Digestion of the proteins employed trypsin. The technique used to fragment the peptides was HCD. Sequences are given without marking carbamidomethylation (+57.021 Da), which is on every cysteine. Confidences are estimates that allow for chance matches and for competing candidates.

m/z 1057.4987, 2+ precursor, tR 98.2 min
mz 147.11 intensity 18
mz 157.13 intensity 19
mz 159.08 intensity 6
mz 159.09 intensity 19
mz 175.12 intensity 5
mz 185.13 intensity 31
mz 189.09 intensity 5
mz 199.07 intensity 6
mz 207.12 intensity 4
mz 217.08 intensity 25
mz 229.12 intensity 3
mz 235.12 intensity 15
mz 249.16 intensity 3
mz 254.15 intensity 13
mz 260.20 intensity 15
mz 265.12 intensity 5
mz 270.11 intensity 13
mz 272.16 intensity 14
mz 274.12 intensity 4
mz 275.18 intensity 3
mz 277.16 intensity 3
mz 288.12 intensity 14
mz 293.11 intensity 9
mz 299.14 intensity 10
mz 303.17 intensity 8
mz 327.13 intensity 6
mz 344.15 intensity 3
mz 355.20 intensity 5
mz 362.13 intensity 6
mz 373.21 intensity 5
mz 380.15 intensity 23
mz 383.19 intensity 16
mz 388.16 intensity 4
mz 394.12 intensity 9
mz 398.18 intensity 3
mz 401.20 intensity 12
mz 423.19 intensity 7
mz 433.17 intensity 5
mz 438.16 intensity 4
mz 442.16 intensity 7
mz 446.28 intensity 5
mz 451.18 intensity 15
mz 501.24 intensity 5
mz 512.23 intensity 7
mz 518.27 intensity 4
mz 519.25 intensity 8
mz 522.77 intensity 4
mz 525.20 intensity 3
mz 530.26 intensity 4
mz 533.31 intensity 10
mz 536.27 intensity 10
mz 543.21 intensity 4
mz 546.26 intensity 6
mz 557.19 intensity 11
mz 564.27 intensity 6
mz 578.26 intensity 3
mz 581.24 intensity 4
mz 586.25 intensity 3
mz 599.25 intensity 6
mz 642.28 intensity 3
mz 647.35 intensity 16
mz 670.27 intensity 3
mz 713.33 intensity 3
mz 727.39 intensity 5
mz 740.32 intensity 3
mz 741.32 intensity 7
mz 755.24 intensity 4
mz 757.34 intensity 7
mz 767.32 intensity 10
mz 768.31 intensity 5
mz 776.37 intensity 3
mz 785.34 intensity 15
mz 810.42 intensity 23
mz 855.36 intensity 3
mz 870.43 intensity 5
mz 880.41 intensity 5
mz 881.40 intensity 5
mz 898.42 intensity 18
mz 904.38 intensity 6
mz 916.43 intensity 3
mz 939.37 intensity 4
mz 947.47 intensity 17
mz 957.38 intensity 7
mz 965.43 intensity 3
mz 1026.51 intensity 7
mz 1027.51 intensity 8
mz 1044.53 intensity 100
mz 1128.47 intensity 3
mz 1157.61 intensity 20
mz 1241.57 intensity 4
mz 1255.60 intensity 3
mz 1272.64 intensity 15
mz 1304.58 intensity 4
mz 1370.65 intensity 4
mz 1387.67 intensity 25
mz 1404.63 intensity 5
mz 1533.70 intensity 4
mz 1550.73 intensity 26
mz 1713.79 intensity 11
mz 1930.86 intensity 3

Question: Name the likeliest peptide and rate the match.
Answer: IASEYYDDLPHYNSWIK, very high, 99%

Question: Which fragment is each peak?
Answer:
147.11	y1
260.20	y2
446.28	y3
533.31	y4
647.35	y5
810.42	y6
947.47	y7
1044.53	y8
522.77	y8++
1157.61	y9
1272.64	y10
1387.67	y11
1550.73	y12
1713.79	y13
185.13	b2
272.16	b3
401.20	b4
564.27	b5
957.38	b8
1304.58	b11
1026.51	y8-H2O
1027.51	y8-NH3
1370.65	y11-NH3
1533.70	y12-NH3
254.15	b3-H2O
383.19	b4-H2O
546.26	b5-H2O
939.37	b8-H2O
157.13	a2
373.21	a4
536.27	a5
159.08	internal AS
189.09	internal SE-CO
199.07	internal SE-H2O
207.12	internal PH-CO
217.08	internal SE
229.12	internal DL
235.12	internal PH
265.12	internal EY-CO
270.11	internal ASE-H2O
274.12	internal SW
288.12	internal ASE
293.11	internal EY
299.14	internal YY-CO
327.13	internal YY
362.13	internal SEY-H2O
380.15	internal SEY
394.12	internal YDD
398.18	internal PHY
442.16	internal YYD
451.18	internal ASEY
512.23	internal PHYN
543.21	internal SEYY
557.19	internal YYDD
599.25	internal PHYNS
785.34	internal PHYNSW
159.09	imm. W

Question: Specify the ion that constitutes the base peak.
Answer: The peak at m/z 1044.53 belongs to y8, i.e. the last 8 residues (PHYNSWIK), charge 1+.

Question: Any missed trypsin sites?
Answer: No.

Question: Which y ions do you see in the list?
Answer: y1, y2, y3, y4, y5, y6, y7, y8, y9, y10, y11, y12 and y13.

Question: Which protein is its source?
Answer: Sphingolipid delta(4)-desaturase DES1 (Degs1, O09005), residues 279 to 295.